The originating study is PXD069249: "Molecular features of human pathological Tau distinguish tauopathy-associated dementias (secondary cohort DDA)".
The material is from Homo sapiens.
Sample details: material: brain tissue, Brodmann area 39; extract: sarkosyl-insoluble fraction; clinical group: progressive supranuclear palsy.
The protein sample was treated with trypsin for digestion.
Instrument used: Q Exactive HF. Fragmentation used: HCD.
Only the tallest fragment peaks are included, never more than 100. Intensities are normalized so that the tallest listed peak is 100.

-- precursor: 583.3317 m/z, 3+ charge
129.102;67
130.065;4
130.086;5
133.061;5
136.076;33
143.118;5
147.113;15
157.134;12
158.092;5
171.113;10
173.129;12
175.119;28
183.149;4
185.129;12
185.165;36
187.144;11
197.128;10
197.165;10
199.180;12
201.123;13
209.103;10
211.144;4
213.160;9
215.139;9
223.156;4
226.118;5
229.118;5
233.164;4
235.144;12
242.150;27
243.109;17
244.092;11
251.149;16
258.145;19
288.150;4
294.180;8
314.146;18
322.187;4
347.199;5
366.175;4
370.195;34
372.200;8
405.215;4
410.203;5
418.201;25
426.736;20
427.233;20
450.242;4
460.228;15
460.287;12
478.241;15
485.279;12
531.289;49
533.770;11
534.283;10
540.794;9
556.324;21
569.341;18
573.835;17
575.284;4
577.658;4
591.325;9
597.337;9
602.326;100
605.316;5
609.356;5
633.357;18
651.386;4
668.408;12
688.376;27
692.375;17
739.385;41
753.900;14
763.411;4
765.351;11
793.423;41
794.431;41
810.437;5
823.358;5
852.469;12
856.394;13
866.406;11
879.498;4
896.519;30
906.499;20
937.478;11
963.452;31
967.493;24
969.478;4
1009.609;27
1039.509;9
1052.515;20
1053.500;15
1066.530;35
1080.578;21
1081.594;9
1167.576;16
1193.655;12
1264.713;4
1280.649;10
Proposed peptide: KLNQALLDLHALGS(+27.99)AR (85%)
Precursor error: -0.5 ppm; Matched intensity: 41%; Bonds covered: 11 of 15; Organism: Homo sapiens; Observed mass: 1746.973 Da
Fragment annotation:
| m/z | ion |
|---|---|
| 175.119 | y1 |
| 418.201 | y4 |
| 531.289 | y5 |
| 602.326 | y6 |
| 739.385 | y7 |
| 370.195 | y7(2+) |
| 852.469 | y8 |
| 426.736 | y8(2+) |
| 967.493 | y9 |
| 1080.578 | y10 |
| 540.794 | y10(2+) |
| 1193.655 | y11 |
| 597.337 | y11(2+) |
| 1264.713 | y12 |
| 753.900 | y14(2+) |
| 668.408 | b6 |
| 896.519 | b8 |
| 1009.609 | b9 |
| 573.835 | b10(2+) |
| 609.356 | b11(2+) |
| 158.092 | y1-17 |
| 688.376 | y13-17(2+) |
| 651.386 | b6-17 |
| 879.498 | b8-17 |
| 577.658 | precursor-17(3+) |
| 242.150 | int ALG |
| 244.092 | int GS(+27.99)A |
| 314.146 | int NQA |
| 322.187 | int LHA |
| 366.175 | int DLH |
| 427.233 | int LNQA |